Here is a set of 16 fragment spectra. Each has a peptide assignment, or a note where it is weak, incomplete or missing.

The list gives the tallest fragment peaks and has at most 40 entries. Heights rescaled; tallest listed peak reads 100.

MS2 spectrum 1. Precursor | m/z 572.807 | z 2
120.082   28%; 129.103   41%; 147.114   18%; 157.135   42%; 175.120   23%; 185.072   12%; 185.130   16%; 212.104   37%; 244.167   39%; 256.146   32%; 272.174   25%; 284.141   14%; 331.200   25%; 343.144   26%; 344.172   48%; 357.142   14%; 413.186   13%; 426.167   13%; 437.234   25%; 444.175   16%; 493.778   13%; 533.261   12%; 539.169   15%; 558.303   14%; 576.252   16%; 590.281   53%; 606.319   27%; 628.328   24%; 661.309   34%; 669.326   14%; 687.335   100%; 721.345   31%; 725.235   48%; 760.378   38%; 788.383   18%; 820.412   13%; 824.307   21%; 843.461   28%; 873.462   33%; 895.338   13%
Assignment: no confident match
Observed mass: 1143.599 Da

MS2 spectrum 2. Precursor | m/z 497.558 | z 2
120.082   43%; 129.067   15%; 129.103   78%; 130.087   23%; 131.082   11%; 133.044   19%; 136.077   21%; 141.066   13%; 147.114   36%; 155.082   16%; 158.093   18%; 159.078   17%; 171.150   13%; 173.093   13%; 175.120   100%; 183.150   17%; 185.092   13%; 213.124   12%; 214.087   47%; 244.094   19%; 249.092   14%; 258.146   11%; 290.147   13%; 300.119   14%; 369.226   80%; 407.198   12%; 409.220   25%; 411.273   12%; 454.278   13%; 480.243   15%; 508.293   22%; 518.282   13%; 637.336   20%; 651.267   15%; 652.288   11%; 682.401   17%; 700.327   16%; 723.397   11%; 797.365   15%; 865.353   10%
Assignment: unknown
Observed mass: 993.101 Da

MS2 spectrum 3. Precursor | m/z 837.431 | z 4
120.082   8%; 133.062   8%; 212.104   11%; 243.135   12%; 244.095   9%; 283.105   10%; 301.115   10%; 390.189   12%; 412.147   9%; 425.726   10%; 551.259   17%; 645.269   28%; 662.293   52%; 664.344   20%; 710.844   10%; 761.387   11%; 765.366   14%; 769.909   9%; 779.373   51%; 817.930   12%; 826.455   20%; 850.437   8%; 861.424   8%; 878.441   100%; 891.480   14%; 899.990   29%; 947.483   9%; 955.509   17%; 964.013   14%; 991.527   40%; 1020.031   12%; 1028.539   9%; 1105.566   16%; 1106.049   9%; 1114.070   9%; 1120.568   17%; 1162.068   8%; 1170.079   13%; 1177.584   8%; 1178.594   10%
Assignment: unassigned
Observed mass: 3345.695 Da

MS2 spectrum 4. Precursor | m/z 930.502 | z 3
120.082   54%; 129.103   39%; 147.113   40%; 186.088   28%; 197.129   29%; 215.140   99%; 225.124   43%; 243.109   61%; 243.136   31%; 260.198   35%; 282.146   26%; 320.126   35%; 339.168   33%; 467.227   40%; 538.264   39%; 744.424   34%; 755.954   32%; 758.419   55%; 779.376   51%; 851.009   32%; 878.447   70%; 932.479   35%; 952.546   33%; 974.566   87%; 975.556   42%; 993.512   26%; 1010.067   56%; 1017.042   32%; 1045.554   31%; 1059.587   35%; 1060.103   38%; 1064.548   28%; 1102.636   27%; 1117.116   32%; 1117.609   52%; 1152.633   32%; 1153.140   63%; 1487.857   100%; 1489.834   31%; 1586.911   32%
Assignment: unassigned
Observed mass: 2788.484 Da

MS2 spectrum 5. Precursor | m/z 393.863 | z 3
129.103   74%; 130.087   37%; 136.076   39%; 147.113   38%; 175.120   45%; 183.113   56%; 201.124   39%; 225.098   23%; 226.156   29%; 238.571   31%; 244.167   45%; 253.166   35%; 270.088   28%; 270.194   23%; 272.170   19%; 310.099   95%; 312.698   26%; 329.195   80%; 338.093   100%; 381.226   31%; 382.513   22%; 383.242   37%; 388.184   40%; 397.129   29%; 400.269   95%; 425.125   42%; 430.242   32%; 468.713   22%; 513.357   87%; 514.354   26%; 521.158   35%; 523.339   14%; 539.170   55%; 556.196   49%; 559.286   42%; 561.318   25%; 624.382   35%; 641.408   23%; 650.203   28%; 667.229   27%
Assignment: unidentified
Observed mass: 1178.567 Da

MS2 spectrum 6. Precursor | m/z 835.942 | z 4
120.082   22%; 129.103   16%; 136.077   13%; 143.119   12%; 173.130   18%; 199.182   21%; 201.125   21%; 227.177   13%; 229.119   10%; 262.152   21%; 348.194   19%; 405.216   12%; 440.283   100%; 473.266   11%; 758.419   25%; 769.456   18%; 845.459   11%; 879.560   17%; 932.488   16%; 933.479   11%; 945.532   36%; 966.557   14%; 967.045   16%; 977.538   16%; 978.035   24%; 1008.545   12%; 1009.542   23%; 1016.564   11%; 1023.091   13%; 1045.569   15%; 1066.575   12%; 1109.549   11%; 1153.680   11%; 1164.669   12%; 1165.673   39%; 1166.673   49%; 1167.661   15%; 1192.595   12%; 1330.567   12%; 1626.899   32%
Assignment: no confident match
Observed mass: 3339.739 Da

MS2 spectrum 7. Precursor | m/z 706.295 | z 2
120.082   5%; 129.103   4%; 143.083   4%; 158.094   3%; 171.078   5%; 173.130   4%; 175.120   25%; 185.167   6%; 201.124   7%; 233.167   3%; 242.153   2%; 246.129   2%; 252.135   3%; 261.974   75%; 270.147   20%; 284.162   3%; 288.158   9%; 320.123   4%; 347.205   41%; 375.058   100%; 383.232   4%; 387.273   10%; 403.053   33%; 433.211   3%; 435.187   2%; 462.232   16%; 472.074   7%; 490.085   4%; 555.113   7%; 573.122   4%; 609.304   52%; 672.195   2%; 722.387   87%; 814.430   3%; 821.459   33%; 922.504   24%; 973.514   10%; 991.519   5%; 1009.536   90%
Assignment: not identified
Observed mass: 1410.575 Da

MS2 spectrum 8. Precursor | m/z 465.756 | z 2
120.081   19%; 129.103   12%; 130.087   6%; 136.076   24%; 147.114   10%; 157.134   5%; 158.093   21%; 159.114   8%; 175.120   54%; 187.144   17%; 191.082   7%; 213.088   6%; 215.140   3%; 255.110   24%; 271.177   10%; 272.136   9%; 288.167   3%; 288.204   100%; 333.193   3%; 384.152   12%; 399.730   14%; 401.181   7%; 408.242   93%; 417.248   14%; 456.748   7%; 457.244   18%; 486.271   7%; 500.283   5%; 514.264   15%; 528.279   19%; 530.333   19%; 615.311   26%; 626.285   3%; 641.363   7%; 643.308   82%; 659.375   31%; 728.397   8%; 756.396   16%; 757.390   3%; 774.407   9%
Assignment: DREIELR
Confidence in the match: 90%
Molecular formula: C38H67N13O14 | Observed mass: 929.497 Da | Order taken from the database: none
Peaks accounted for: 158.09 is y1-NH3 | 175.12 is y1 | 255.11 is b2-NH3 | 271.18 is y2-NH3 | 272.14 is b2 | 288.20 is y2 | 384.15 is b3-NH3 | 399.73 is y6-NH3^2 | 401.18 is b3 | 408.24 is y6^2 | 417.25 is y3 | 456.75 is precursor-H2O^2 | 457.24 is precursor-NH3^2 | 486.27 is a4 | 514.26 is b4 | 528.28 is int. REIE | 530.33 is y4 | 615.31 is a5 | 626.29 is b5-NH3 | 641.36 is y5-H2O | 643.31 is b5 | 659.38 is y5 | 728.40 is a6 | 756.40 is b6

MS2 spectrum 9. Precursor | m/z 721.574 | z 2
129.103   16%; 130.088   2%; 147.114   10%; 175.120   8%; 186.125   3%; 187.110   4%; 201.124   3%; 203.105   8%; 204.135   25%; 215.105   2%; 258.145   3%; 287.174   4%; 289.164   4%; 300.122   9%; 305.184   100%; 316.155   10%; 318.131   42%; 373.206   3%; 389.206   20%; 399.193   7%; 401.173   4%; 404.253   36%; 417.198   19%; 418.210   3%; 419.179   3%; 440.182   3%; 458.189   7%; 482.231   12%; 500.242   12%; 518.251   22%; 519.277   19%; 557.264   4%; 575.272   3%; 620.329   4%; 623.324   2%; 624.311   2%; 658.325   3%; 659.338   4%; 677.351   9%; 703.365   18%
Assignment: unassigned
Observed mass: 1441.133 Da

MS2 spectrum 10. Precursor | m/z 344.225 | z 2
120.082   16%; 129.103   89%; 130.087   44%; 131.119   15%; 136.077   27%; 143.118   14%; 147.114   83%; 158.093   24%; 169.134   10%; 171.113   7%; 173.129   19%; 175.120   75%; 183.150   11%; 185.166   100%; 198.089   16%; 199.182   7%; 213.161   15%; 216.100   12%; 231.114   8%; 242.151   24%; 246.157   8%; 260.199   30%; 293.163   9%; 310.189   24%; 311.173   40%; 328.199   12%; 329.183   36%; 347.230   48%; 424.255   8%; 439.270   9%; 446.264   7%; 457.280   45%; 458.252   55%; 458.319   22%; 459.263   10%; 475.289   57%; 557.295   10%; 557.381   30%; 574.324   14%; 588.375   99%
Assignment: VIGASLK
Confidence in the match: 45%
Other candidates: VLGASLK (45%)
The I/L forms fit the peaks equally well.
Observed mass: 686.435 Da
Peaks accounted for under the best match: 129.10 is y1-H2O | 130.09 is y1-NH3 | 143.12 is int. IG-CO | 147.11 is y1 | 171.11 is int. IG | 185.17 is a2 | 198.09 is int. GAS-H2O | 213.16 is b2 | 216.10 is int. GAS | 242.15 is int. IGA | 260.20 is y2 | 329.18 is int. IGAS | 347.23 is y3 | 457.28 is y5-H2O | 475.29 is y5 | 588.38 is y6

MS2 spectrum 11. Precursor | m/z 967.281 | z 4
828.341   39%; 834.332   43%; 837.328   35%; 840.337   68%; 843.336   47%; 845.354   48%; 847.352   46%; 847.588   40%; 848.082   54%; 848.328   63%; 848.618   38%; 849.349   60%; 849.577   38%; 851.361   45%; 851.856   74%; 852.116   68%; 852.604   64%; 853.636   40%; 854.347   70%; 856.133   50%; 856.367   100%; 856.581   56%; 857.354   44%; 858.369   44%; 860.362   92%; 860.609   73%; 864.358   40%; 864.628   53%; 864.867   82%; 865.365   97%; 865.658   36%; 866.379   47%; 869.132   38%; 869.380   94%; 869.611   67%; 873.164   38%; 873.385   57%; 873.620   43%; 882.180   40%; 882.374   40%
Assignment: no peptide assigned
Observed mass: 3865.095 Da

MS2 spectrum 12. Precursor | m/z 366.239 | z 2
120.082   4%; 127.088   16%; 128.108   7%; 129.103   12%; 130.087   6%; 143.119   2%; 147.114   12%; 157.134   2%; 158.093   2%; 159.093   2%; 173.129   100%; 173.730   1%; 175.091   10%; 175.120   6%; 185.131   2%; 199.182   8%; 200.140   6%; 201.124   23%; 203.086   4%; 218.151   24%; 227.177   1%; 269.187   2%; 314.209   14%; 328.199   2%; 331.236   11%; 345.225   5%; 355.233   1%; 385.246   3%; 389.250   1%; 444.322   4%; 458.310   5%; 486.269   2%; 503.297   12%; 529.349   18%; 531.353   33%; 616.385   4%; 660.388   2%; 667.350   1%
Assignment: SISLIAK
Confidence in the match: 85%
Molecular formula: C33H62N8O10 | Observed mass: 730.463 Da | Order taken from the database: S1-I2
Peaks accounted for: 129.10 is y1-H2O | 130.09 is y1-NH3 | 147.11 is y1 | 157.13 is int. IA-CO | 173.13 is a2 | 185.13 is int. IA | 199.18 is int. LI-CO | 200.14 is y2-H2O | 201.12 is b2 | 218.15 is y2 | 227.18 is int. LI | 314.21 is y3-NH3 | 331.24 is y3 | 385.25 is int. SLIA | 444.32 is y4 | 531.35 is y5

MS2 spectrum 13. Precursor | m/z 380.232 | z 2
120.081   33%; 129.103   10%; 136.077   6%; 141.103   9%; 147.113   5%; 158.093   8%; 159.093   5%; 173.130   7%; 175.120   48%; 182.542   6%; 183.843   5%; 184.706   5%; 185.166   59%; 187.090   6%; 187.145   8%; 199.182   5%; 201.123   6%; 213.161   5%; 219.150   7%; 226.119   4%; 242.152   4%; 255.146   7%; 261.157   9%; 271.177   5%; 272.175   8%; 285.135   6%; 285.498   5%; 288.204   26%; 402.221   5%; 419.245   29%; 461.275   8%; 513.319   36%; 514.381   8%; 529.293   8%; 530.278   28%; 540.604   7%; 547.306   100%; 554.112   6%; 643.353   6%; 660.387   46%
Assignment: none found
Observed mass: 758.449 Da

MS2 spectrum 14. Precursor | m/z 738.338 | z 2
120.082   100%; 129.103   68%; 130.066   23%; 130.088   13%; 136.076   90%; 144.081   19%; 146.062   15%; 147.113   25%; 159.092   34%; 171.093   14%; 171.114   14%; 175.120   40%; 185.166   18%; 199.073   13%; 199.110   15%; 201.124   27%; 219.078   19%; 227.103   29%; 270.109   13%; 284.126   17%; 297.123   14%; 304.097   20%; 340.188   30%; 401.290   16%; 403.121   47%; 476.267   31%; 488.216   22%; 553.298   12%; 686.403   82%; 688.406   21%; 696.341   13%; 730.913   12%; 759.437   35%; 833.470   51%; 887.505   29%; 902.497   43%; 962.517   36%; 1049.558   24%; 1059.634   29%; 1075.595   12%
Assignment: no reliable match
Observed mass: 1474.661 Da

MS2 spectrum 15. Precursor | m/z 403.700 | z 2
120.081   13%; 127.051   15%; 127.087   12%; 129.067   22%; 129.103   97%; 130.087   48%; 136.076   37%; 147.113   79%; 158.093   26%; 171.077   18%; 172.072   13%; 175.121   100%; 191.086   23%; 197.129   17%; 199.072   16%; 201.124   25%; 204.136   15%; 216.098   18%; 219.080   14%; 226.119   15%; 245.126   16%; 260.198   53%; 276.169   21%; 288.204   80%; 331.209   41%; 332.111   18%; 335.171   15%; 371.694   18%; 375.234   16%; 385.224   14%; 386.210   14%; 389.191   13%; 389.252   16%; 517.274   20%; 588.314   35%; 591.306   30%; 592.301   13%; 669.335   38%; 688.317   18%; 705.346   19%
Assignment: TNTDDIK
Confidence in the match: 70%
Observed mass: 805.385 Da
Peaks accounted for: 129.10 is y1-H2O | 130.09 is y1-NH3 | 147.11 is y1 | 199.07 is b2-NH3 | 216.10 is b2 | 260.20 is y2 | 332.11 is int. TDD | 591.31 is y5 | 688.32 is y6-NH3 | 705.35 is y6

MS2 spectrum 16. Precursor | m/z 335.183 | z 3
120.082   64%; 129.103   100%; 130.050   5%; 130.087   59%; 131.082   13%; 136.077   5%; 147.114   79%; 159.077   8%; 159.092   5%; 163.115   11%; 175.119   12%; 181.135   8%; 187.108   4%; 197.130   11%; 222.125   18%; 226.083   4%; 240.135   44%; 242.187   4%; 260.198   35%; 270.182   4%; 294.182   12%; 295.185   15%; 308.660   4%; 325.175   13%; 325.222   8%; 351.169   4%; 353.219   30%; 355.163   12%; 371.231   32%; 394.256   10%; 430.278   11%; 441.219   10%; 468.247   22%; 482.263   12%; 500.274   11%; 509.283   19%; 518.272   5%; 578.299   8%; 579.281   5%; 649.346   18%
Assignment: KIEEEDLK
Confidence in the match: 85%
Other candidates: EKLDEELK (10%)
More than one sequence is compatible with the scan.
Molecular formula: C43H74N10O17 | Observed mass: 1002.527 Da | Order taken from the database: K1-I2, E5-D6
Peaks accounted for under the best match: 129.10 is y1-H2O | 130.09 is y1-NH3 | 147.11 is y1 | 242.19 is b2 | 260.20 is y2 | 353.22 is b3-H2O | 371.23 is b3 | 482.26 is b4-H2O | 500.27 is b4

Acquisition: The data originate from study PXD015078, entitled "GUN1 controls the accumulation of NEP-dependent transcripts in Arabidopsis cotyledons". The sample derives from Arabidopsis thaliana. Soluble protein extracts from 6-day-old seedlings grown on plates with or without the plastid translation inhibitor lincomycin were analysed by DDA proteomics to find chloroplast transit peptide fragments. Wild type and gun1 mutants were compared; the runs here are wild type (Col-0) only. For digestion, trypsin was used. Analysis was carried out on Q Exactive.